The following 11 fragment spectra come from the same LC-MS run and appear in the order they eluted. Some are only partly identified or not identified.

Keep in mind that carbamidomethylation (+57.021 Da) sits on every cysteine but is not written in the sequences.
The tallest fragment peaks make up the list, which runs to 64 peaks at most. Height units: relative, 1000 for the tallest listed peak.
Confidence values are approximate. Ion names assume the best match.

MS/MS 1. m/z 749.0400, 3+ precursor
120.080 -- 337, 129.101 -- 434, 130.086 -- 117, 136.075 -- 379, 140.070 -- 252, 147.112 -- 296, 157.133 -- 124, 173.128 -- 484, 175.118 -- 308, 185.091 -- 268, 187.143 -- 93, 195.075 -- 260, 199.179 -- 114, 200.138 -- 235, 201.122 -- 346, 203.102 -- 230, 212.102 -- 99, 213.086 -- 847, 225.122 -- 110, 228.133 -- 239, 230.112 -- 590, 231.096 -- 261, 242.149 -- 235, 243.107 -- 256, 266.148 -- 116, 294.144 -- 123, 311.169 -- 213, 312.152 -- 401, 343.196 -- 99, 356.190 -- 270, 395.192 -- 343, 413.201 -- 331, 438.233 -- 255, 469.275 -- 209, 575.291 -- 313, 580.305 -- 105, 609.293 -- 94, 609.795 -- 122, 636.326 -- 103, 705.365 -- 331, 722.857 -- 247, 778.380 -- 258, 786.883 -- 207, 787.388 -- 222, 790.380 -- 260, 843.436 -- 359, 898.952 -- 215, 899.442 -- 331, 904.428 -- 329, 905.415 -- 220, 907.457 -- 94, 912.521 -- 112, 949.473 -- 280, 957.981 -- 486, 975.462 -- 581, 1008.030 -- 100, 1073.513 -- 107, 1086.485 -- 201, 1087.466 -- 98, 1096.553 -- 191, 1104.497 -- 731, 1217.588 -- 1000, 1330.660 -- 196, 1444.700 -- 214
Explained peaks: 147.112 (y1); 438.233 (y3); 575.291 (y4); 790.380 (y6); 904.428 (y7); 975.462 (y8); 1104.497 (y9); 1217.588 (y10); 609.293 (y10++); 1330.660 (y11); 1444.700 (y12); 722.857 (y12++); 786.883 (y13++); 843.436 (y14++); 907.457 (y15++); 957.981 (y16++); 231.096 (b2); 129.101 (y1-H2O); 130.086 (y1-NH3); 1086.485 (y9-H2O); 1087.466 (y9-NH3); 778.380 (y13-NH3++); 898.952 (y15-NH3++); 949.473 (y16-NH3++); 213.086 (b2-H2O); 312.152 (b3-H2O); 413.201 (b4-H2O); 203.102 (a2); 173.128 (internal TV-CO); 200.138 (internal NI-CO); 201.122 (internal TV); 212.102 (internal TQ-H2O); 228.133 (internal NI); 230.112 (internal TQ); 242.149 (internal QL); 243.107 (internal QN); 343.196 (internal TQL); 356.190 (internal LQN); 469.275 (internal LQNI); 136.075 (imm. Y); 609.795 (y10++ M+1); 787.388 (y13++ M+1)
Best match: ETVTQLQNIIEANSQHYQK picked at isotope +1
P(correct): 0.90
Chemical formula: C96H154N28O34
Source protein: GRIP and coiled-coil domain-containing protein 2 (GCC2, Q8IWJ2)
Location: 214-232
Neutral mass: 2244.098 Da (M+1 peak)

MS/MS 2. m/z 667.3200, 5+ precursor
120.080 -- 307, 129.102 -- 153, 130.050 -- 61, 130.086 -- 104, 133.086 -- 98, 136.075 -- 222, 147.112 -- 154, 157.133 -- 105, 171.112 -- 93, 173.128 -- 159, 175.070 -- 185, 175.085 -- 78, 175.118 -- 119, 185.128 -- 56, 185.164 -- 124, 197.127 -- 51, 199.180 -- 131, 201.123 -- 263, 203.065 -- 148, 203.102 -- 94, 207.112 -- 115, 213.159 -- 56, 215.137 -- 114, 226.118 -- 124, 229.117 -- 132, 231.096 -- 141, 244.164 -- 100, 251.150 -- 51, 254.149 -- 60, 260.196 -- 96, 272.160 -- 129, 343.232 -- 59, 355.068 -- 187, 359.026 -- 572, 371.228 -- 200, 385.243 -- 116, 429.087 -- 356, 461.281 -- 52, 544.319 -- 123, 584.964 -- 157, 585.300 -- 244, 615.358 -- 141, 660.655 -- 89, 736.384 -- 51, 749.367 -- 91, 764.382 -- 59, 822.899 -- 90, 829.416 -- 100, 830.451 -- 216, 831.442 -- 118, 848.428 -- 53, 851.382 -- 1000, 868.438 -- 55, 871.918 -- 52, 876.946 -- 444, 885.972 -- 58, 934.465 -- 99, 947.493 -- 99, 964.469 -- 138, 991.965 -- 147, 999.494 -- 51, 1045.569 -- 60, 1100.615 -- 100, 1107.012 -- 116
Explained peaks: 147.112 (y1); 260.196 (y2); 544.319 (y4); 615.358 (y5); 830.451 (y7); 764.382 (y13++); 876.946 (y15++); 584.964 (y15+++); 934.465 (y16++); 991.965 (y17++); 1107.012 (y19++); 203.065 (b2); 129.102 (y1-H2O); 130.086 (y1-NH3); 868.438 (y15-NH3++); 175.070 (a2); 120.080 (imm. F); 585.300 (y15+++ M+1)
Best match: DSN(deam)QTPHLLLTEDDPQSQHMTLSQAFHLK
P(correct): 0.40
Other possibilities: DSNQ(deam)TPHLLLTEDDPQSQHMTLSQAFHLK (0.35); DSNQTPHLLLTEDDPQSQHMTLSQAFHLK picked at isotope +1 (0.15)
Source protein: Cytoskeleton-associated protein 2 (CKAP2, Q8WWK9)
Location: 123-151
Neutral mass: 3331.564 Da

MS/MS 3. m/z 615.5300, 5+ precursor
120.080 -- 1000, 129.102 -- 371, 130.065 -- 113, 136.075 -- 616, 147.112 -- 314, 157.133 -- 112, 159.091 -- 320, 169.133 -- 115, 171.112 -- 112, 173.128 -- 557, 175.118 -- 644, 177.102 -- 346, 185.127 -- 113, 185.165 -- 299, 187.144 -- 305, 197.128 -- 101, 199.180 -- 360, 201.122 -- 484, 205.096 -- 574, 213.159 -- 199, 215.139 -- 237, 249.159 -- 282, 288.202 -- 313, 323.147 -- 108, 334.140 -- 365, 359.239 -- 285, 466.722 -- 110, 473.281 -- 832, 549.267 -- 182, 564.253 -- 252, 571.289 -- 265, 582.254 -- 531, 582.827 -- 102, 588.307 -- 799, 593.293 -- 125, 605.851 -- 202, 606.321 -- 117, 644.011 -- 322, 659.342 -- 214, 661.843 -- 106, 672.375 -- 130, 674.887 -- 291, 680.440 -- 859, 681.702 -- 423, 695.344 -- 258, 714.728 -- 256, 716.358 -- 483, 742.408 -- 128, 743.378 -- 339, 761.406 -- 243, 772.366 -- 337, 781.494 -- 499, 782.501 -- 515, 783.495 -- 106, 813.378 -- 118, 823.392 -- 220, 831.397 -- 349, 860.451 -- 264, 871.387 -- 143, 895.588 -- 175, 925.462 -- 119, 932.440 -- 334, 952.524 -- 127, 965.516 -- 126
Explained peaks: 175.118 (y1); 288.202 (y2); 359.239 (y3); 473.281 (y4); 588.307 (y5); 659.342 (y6); 716.358 (y7); 831.397 (y8); 932.440 (y9); 466.722 (y9++); 323.147 (b3); 582.254 (b6); 695.344 (b7); 823.392 (b9); 860.451 (b16++); 606.321 (b17+++); 965.516 (b18++); 644.011 (b18+++); 681.702 (b19+++); 714.728 (b20+++); 571.289 (y5-NH3); 813.378 (y8-H2O); 564.253 (b6-H2O); 157.133 (internal AI-CO); 171.112 (internal GL); 173.128 (internal VT-CO); 185.127 (internal AI); 185.165 (internal LV-CO); 187.144 (internal LT-CO); 197.128 (internal LT-H2O); 201.122 (internal VT); 213.159 (internal LV); 215.139 (internal LT); 120.080 (imm. F)
Best match: NAHSTAIAGLTFLHREPLLVTN(deam)GADNALR
P(correct): 0.85
Chemical formula: C134H217N41O42
Source protein: WD repeat-containing protein 36 (WDR36, Q8NI36)
Location: 274-302
Neutral mass: 3072.614 Da

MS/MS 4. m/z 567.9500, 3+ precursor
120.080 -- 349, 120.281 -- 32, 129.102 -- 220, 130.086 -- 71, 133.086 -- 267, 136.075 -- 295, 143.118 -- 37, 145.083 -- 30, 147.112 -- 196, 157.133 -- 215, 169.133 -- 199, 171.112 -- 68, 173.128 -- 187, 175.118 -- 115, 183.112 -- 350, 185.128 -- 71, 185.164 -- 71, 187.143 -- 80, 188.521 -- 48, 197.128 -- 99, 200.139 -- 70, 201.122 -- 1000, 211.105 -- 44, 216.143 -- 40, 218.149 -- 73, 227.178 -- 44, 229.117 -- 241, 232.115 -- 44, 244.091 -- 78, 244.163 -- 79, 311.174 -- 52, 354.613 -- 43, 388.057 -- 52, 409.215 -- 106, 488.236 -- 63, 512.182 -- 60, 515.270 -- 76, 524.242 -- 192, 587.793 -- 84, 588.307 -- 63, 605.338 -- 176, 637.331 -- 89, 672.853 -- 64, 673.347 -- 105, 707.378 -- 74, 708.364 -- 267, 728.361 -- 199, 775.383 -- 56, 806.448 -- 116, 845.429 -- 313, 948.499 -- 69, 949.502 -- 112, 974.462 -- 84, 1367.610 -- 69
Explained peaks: 175.118 (y1); 409.215 (y3); 524.242 (y4); 637.331 (y5); 708.364 (y6); 845.429 (y7); 974.462 (y8); 587.793 (y10++); 672.853 (y12++); 229.117 (b2); 728.361 (y13-H2O++); 211.105 (b2-H2O); 201.122 (a2); 143.118 (internal GL-CO); 157.133 (internal AI-CO); 171.112 (internal GL); 185.128 (internal AI); 120.080 (imm. F)
Best match: DLQ(deam)GLTVEHAIDSFR
P(correct): 0.95
Chemical formula: C74H116N20O26
Source protein: U4/U6.U5 tri-snRNP-associated protein 1 (SART1, O43290)
Location: 253-267
Neutral mass: 1700.828 Da

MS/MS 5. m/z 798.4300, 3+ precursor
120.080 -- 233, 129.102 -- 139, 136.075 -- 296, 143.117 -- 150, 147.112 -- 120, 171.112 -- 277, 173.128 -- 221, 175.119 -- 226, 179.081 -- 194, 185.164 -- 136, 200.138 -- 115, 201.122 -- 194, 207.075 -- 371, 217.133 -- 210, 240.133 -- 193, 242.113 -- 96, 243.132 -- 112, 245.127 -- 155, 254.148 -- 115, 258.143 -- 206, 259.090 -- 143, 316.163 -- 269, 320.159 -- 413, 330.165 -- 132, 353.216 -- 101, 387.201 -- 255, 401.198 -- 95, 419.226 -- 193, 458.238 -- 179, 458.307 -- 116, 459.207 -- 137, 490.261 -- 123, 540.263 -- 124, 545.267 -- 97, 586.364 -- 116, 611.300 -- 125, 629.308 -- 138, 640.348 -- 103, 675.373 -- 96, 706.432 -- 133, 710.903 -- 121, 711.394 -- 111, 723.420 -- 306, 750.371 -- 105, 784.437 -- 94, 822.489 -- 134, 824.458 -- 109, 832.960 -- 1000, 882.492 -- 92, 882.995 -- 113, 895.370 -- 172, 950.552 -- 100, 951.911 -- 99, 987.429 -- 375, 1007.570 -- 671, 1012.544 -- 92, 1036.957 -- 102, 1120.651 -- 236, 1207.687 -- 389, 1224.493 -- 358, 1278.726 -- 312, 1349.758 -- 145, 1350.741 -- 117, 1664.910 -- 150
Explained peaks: 175.119 (y1); 458.307 (y4); 586.364 (y5); 723.420 (y6); 822.489 (y7); 950.552 (y8); 1007.570 (y9); 1120.651 (y10); 1207.687 (y11); 1278.726 (y12); 1349.758 (y13); 675.373 (y13++); 710.903 (y14++); 784.437 (y15++); 1664.910 (y16); 832.960 (y16++); 882.492 (y17++); 171.112 (b2); 258.143 (b3); 629.308 (b6); 824.458 (y16-NH3++); 240.133 (b3-H2O); 353.216 (b4-H2O); 611.300 (b6-H2O); 143.117 (a2); 173.128 (internal SL-CO); 201.122 (internal SL); 217.133 (internal PF-CO); 243.132 (internal LE); 245.127 (internal PF); 259.090 (internal EE); 316.163 (internal PFA); 330.165 (internal SLE); 387.201 (internal PFAA); 401.198 (internal ASLE); 458.238 (internal PFAAA); 459.207 (internal SLEE); 545.267 (internal PFAAAS); 120.080 (imm. F); 882.995 (y17++ M+1)
Best match: VASLEEVPFAAASIGQVHQGLLR picked at isotope +1
P(correct): 0.90
Chemical formula: C107H174N30O32
Source protein: Atypical kinase COQ8B, mitochondrial (COQ8B, Q96D53)
Location: 207-229
Neutral mass: 2392.268 Da (M+1 peak)

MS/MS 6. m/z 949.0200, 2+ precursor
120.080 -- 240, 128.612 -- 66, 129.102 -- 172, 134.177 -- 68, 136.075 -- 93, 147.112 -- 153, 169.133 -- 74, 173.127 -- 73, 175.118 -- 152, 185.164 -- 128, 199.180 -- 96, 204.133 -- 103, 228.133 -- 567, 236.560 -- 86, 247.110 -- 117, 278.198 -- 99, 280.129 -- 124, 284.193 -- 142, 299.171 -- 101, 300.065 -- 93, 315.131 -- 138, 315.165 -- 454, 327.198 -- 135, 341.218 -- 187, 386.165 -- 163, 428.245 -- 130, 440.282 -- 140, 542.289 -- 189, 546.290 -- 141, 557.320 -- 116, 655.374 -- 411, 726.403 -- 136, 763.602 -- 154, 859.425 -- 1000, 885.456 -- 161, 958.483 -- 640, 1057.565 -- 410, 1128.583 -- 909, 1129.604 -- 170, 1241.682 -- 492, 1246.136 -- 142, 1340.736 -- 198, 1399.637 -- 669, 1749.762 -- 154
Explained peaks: 147.112 (y1); 204.133 (y2); 546.290 (y5); 859.425 (y8); 958.483 (y9); 1057.565 (y10); 1128.583 (y11); 1241.682 (y12); 1340.736 (y13); 228.133 (b2); 341.218 (b3); 428.245 (b4); 655.374 (b6); 129.102 (y1-H2O); 315.165 (y3-H2O); 726.403 (y14-NH3++); 284.193 (internal VIA)
Best match: INISQVIAVVGQQNVEGK picked at isotope +1
P(correct): 0.85
Chemical formula: C82H142N24O27
Source protein: DNA-directed RNA polymerase II subunit RPB1 (POLR2A, P24928)
Location: 779-796
Neutral mass: 1896.025 Da (M+1 peak)

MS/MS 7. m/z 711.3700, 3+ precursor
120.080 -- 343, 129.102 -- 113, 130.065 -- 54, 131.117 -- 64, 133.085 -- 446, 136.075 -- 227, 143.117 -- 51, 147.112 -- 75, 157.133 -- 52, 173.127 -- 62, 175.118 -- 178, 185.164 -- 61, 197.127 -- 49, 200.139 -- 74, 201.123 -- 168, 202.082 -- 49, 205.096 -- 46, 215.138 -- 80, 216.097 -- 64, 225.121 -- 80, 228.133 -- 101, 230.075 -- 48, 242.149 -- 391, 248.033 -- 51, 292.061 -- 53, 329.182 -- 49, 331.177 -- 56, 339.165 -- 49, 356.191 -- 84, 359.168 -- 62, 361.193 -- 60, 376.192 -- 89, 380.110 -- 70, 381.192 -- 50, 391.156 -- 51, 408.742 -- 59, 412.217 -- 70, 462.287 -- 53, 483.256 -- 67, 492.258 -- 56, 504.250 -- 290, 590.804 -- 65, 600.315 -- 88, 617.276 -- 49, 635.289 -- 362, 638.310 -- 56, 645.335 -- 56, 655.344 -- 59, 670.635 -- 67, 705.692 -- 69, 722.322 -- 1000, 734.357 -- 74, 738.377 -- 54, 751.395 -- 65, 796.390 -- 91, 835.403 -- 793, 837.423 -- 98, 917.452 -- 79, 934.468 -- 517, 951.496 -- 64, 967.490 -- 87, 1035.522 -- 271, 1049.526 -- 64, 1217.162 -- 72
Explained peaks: 175.118 (y1); 376.192 (y3); 504.250 (y4); 635.289 (y5); 722.322 (y6); 835.403 (y7); 934.468 (y8); 1035.522 (y9); 242.149 (b2); 356.191 (b3); 655.344 (b6); 359.168 (y3-NH3); 617.276 (y5-H2O); 917.452 (y8-NH3); 225.121 (b2-NH3); 339.165 (b3-NH3); 638.310 (b6-NH3); 751.395 (b7-NH3); 705.692 (parent-NH3+++); 173.127 (internal TV-CO); 197.127 (internal LT-H2O); 200.139 (internal NL-CO); 201.123 (internal TV); 202.082 (internal SN); 215.138 (internal LT); 216.097 (internal QS); 228.133 (internal NL)
Best match: LQNLDALTN(deam)LTVLSMQSNR
P(correct): 0.80
Other possibilities: LQNLDALTNLTVLSMQSNR picked at isotope +1 (0.15)
Source protein: Protein phosphatase 1 regulatory subunit 7 (PPP1R7, Q15435)
Location: 223-241
Neutral mass: 2131.088 Da

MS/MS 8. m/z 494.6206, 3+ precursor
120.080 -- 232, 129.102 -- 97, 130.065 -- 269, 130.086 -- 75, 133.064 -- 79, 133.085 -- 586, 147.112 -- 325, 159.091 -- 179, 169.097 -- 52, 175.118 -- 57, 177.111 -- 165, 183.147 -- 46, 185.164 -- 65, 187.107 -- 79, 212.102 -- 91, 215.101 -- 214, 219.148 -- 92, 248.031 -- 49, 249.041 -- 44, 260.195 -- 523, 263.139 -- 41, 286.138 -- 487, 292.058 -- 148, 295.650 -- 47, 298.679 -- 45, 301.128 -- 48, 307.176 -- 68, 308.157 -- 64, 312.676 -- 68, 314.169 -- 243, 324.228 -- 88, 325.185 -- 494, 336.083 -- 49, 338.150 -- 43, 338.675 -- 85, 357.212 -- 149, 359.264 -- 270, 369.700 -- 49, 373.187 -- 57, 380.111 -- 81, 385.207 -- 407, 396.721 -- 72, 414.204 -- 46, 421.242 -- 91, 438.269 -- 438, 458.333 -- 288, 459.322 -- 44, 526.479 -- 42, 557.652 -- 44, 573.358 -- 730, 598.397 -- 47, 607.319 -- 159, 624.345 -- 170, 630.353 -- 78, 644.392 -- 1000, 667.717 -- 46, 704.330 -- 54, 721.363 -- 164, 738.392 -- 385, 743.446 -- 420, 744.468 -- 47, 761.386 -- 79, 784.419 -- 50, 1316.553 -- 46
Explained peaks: 147.112 (y1); 260.195 (y2); 359.264 (y3); 458.333 (y4); 573.358 (y5); 644.392 (y6); 212.102 (b2); 325.185 (b3); 438.269 (b4); 624.345 (b5); 738.392 (b6); 129.102 (y1-H2O); 130.086 (y1-NH3); 307.176 (b3-H2O); 308.157 (b3-NH3); 421.242 (b4-NH3); 607.319 (b5-NH3); 721.363 (b6-NH3); 187.107 (internal DV-CO); 215.101 (internal DV); 286.138 (internal VAD); 301.128 (internal WN); 314.169 (internal DVV); 324.228 (internal PIL); 385.207 (internal VADV); 159.091 (imm. W)
Best match: NPILWNVADVVIK picked at isotope +1
P(correct): 0.90
Chemical formula: C70H113N17O18
Source protein: Dolichyl-diphosphooligosaccharide--protein glycosyltransferase subunit 2 (RPN2, P04844)
Location: 492-504
Neutral mass: 1480.840 Da (M+1 peak)

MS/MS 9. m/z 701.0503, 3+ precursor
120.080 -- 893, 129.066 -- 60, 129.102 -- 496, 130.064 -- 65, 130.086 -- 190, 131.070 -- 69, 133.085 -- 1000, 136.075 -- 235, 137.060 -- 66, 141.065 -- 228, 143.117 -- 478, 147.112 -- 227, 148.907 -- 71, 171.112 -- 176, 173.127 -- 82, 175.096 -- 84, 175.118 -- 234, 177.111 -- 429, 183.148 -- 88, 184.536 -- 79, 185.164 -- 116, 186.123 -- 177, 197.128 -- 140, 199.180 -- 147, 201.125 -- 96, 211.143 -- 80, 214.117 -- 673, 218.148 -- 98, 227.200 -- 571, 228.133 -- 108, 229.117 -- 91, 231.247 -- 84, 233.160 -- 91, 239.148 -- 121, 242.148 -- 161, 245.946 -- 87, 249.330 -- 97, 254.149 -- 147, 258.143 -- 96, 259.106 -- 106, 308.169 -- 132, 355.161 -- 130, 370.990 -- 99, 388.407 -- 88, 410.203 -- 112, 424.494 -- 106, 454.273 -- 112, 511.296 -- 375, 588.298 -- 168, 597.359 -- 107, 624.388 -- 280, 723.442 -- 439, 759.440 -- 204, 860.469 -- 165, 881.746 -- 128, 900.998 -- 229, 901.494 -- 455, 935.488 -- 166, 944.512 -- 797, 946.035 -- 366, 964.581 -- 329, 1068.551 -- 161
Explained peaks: 147.112 (y1); 218.148 (y2); 454.273 (y4); 511.296 (y5); 624.388 (y6); 723.442 (y7); 964.581 (y9); 900.998 (y16++); 944.512 (y17++); 214.117 (b2); 129.102 (y1-H2O); 130.086 (y1-NH3); 201.125 (y2-NH3); 186.123 (a2); 308.169 (internal LGH); 901.494 (y16++ M+1)
Best match: (carb)-GLSDEQIHTILQVLGHVAK
P(correct): 0.99
Chemical formula: C92H153N27O29
Source protein: E3 ubiquitin-protein ligase RNF25 (RNF25, Q96BH1)
Location: 88-106
Neutral mass: 2100.129 Da

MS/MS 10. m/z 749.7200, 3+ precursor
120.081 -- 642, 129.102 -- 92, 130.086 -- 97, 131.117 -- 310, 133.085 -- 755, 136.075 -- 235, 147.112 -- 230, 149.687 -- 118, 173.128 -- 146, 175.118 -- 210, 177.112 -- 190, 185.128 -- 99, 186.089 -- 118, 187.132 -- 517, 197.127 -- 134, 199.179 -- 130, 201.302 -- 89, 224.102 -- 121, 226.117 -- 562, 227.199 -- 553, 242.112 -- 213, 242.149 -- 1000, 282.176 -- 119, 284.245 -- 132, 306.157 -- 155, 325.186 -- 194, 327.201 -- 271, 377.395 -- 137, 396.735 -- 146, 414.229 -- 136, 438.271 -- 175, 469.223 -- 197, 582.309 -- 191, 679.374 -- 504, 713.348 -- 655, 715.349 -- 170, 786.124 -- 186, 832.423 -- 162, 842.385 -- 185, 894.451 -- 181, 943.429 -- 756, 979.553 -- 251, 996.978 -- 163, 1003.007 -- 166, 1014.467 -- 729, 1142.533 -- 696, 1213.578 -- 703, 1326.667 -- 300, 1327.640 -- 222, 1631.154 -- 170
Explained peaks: 175.118 (y1); 306.157 (y2); 469.223 (y3); 582.309 (y4); 713.348 (y5); 842.385 (y6); 943.429 (y7); 1014.467 (y8); 1142.533 (y9); 1213.578 (y10); 1326.667 (y11); 1003.007 (y18++); 242.149 (b2); 185.128 (internal LA); 224.102 (internal PGS-H2O); 226.117 (internal QP); 242.112 (internal PGS); 325.186 (internal PQV); 438.271 (internal LPQV); 136.075 (imm. Y)
Best match: LQPGSLPQVLAQATEMLYMR picked at isotope +1
P(correct): 0.45
Other possibilities: LQPGSLPQ(deam)VLAQATEMLYMR (0.40)
Source protein: Nuclear cap-binding protein subunit 1 (NCBP1, Q09161)
Location: 382-401
Neutral mass: 2246.138 Da (M+1 peak)

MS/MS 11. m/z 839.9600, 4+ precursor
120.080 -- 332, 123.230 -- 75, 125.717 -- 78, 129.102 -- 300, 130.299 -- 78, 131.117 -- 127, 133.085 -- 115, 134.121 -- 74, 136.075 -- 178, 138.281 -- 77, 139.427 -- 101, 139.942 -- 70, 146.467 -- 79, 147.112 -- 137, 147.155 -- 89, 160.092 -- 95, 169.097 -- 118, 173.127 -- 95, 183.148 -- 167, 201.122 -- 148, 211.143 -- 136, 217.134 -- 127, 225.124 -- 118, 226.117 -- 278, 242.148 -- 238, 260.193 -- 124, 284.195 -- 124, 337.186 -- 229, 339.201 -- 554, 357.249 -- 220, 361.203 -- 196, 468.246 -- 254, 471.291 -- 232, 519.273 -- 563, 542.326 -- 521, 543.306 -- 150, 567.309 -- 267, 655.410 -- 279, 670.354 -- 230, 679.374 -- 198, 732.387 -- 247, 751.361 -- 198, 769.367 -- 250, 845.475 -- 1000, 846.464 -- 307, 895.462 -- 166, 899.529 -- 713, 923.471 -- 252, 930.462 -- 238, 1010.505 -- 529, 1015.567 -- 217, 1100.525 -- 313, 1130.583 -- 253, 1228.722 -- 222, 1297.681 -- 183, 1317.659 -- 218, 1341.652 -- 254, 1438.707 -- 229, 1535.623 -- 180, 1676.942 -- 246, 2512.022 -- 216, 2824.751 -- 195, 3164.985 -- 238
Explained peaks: 147.112 (y1); 260.193 (y2); 357.249 (y3); 471.291 (y4); 542.326 (y5); 655.410 (y6); 899.529 (y8); 1676.942 (y16); 242.148 (b2); 339.201 (b3); 923.471 (b9); 1010.505 (b10); 1341.652 (b13); 1438.707 (b14); 129.102 (y1-H2O); 225.124 (b2-NH3); 337.186 (internal PPAA); 670.354 (internal PFSPIQ); 120.080 (imm. F)
Best match: LQPPSGTELSPFSPIQPPAAITQVMLLANPLK picked at isotope +1
P(correct): 0.90
Chemical formula: C154H251N37O44S
Source protein: ADP-ribosylation factor-binding protein GGA3 (GGA3, Q9NZ52)
Location: 656-687
Neutral mass: 3355.811 Da (M+1 peak)

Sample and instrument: organism=Homo sapiens. Method-development study that tests isoelectric focusing of peptides on immobilized pH gradient (IPG) strips as a first fractionation dimension for deep shotgun proteomics of HEK293 cells. Different strip types, strip cutting schemes (e.g. 6 versus 24 pieces), peptide loads (25 µg, 250 µg, 1 mg) and elution steps were compared, with unfractionated digests as reference. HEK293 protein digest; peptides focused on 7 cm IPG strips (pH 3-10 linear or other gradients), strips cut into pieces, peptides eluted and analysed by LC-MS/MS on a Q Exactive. Experimental condition: run type: fraction series; strain: HEK293; material: cells; dose: 1 mg peptide; fraction: 03. Proteins were subjected to digestion with trypsin. Precursor fragmentation: HCD.